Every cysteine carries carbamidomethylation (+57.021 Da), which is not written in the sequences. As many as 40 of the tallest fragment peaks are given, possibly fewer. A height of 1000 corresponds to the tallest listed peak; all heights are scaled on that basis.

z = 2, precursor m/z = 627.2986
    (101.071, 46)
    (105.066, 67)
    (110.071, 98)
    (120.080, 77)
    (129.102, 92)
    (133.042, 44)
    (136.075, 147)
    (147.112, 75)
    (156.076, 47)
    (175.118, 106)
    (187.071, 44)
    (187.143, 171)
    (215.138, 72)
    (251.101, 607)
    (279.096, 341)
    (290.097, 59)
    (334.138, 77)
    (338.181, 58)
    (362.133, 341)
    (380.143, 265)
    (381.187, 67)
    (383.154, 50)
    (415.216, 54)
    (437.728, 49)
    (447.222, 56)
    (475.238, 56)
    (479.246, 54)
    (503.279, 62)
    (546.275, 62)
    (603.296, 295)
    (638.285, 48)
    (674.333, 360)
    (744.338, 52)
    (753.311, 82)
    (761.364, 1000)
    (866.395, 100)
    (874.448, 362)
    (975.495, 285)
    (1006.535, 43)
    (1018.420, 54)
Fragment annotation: 175.118 [y1+], 338.181 [y2+], 475.238 [y3+], 546.275 [y4+], 603.296 [y5+], 674.333 [y6+], 761.364 [y7+], 381.187 [y7++], 874.448 [y8+], 437.728 [y8++], 975.495 [y9+], 279.096 [b2+], 380.143 [b3+], 744.338 [y7-NH3+], 479.246 [y9-H2O++], 362.133 [b3-H2O+], 251.101 [a2+], 187.143 [TL-CO internal], 215.138 [TL internal], 110.071 [Imm-H], 136.075 [Imm-Y]
Leading candidate: DYTLSAGAHYR (prob. 99%)
Modified residues: none
Monoisotopic mass: 1252.5836 Da
Error: -0.8 ppm
Matched intensity: 80%
Backbone bonds with an ion: 9 of 10
From protein: Elastase-1-like (LOC116297737, A0A6P8I2Y9)
Measured neutral mass: 1252.583 Da

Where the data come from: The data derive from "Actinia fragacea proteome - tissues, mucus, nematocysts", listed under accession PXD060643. Sample from Actinia fragacea. Experimental condition: extract: SDT buffer protein extract, trypsin digest. The digest was prepared with trypsin. What were the spectra measured on? Q Exactive HF.